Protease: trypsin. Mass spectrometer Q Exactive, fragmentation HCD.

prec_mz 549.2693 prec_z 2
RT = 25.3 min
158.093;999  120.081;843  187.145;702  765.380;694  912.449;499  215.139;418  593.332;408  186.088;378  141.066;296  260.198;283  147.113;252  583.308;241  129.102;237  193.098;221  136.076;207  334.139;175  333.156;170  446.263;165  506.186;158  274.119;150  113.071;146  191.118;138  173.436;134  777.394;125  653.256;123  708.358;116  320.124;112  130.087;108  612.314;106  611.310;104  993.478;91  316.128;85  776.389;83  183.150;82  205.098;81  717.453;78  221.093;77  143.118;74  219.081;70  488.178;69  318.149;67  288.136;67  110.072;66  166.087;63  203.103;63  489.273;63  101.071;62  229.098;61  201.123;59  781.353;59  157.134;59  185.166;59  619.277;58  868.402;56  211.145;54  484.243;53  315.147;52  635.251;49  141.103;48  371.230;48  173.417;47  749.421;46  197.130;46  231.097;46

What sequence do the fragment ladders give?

In neutral form, the 2+ precursor at m/z 549.2693 has a mass of 1096.524 Da.

y series, reading in from the C-terminus, initial value water plus a proton (19.018):
y1 147.113: +128.095 = K
y2 260.198: +113.085 = L/I
y ion 446.263: +186.065 = a gap that could be W, or A + D, or E + G
y ion 593.332: +147.069 = F
y ion 708.358: +115.026 = D
y ion 765.380: +57.022 = G
y ion 912.449: +147.069 = F
From the final y ion to the full peptide (MH+): 185.08 = a gap that could be A + N, or G + Q

b ions read from the N-terminal end; the starting point is a proton (1.007):
b2 186.088: +185.081 = a gap that could be A + N, or G + Q
b3 333.156: +147.068 = F

These steps get as far as (185.081 Da)FGDF(186.065 Da)LK, leaving the gaps open. L is written for L/I.

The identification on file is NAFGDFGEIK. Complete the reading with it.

185.081: NA, 185.080 by calculation
186.065: GE, 186.064 by calculation
Total: 1096.519 Da calculated, 1096.524 Da from the precursor.

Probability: 99%
Fragment ions: a2 = 158.09 | Imm-F = 120.08 | y7 = 765.38 | y8 = 912.45 | y5 = 593.33 | b2 = 186.09 | y2 = 260.20 | y1 = 147.11 | y1-H2O = 129.10 | int. FGE = 334.14 | b3 = 333.16 | y4 = 446.26 | y6 = 708.36 | int. FGD = 320.12 | y1-NH3 = 130.09 | b3-NH3 = 316.13 | int. FG = 205.10 | b5-NH3 = 488.18 | b3-H2O = 315.15 | b6-NH3 = 635.25 | y3-H2O = 371.23